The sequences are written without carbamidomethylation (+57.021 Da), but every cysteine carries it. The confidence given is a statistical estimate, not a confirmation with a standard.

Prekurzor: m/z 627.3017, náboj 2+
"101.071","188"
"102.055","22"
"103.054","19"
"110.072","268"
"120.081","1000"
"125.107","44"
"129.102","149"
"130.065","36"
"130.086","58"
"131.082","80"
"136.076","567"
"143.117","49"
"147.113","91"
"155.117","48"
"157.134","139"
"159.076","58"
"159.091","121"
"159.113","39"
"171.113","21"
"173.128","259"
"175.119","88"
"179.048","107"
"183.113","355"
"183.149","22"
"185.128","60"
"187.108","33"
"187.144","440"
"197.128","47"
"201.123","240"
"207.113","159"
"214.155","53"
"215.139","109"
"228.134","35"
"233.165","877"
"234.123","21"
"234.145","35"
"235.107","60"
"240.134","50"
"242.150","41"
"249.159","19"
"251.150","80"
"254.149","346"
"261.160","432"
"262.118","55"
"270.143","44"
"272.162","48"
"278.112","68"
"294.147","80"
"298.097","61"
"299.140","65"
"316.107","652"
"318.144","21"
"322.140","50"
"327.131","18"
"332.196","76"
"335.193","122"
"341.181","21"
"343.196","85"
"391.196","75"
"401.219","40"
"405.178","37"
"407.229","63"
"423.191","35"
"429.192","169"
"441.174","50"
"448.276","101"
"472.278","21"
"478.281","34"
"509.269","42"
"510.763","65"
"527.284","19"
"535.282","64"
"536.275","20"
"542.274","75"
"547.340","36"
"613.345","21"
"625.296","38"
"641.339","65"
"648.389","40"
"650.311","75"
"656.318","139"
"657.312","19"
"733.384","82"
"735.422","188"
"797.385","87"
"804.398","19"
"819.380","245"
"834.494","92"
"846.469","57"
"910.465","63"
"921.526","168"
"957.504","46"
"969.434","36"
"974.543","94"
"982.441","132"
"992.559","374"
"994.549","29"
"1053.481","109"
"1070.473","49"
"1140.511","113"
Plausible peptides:
- LSAYYNLLHC (high, 99%)
Mods: only the fixed ones
Formula: C57H84N14O16S
Calculated monoisotopic mass: 1252.5910 Da
Interpreted peaks:
mz,ion
110.072,imm(H)
136.076,imm(Y)
173.128,a(2)
179.048,y(1)
183.113,b(2)-H2O
201.123,b(2)
254.149,b(3)-H2O
272.162,b(3)
298.097,y(2)-H2O
316.107,y(2)
322.140,SAY internal
391.196,YNL internal
429.192,y(3)
441.174,YYN internal
542.274,y(4)
656.318,y(5)
819.380,y(6)
982.441,y(7)
1053.481,y(8)
1140.511,y(9)

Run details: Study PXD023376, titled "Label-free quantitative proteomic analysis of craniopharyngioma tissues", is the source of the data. The sample analysed here came from Homo sapiens. Recorded for this sample: material: tumor tissue; clinical group: adamantinomatous craniopharyngioma. Enzymatic digestion was performed using trypsin. How were the spectra acquired? On Q Exactive Plus, using HCD.